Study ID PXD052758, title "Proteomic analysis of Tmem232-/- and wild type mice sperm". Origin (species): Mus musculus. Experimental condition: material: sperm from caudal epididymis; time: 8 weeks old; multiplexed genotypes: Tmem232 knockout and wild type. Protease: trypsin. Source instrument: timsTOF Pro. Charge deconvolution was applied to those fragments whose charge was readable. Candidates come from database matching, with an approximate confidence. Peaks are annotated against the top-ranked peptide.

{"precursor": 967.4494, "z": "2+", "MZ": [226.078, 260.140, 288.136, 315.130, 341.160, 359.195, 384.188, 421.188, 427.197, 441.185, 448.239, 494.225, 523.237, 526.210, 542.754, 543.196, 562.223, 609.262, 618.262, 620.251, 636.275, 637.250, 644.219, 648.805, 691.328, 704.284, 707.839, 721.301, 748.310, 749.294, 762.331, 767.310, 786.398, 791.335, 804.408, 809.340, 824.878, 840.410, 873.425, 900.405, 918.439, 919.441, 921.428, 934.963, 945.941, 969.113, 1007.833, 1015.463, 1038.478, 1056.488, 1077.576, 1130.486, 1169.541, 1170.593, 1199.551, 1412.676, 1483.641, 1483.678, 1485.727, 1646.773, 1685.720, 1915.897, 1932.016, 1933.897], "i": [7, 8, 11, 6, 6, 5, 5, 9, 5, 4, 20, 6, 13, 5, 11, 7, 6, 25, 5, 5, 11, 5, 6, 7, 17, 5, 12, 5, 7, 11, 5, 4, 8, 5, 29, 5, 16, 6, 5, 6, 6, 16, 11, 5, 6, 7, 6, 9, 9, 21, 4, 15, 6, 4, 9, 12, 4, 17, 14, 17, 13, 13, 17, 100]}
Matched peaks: 448.239 = y4, 691.328 = y6, 804.408 = y7, 919.441 = y8, 1056.488 = y9, 1412.676 = y12, 1483.678 = y13, 1646.773 = y14, 288.136 = b2, 636.275 = b5, 1015.463 = b8, 1130.486 = b9, 359.195 = y3-H2O, 786.398 = y7-H2O, 1038.478 = y9-H2O, 618.262 = b5-H2O, 260.140 = a2, 1933.897 = prec, 315.130 = internal ANE, 421.188 = internal WYA
Interpretation: TWYANEIHN[Deamidated]LQDAETK (99%)
Elemental formula: C85H124N22O30; Monoisotopic mass: 1932.8854 Da; Error: -0.6 ppm; Intensity explained: 50%; Backbone bonds with an ion: 9 of 15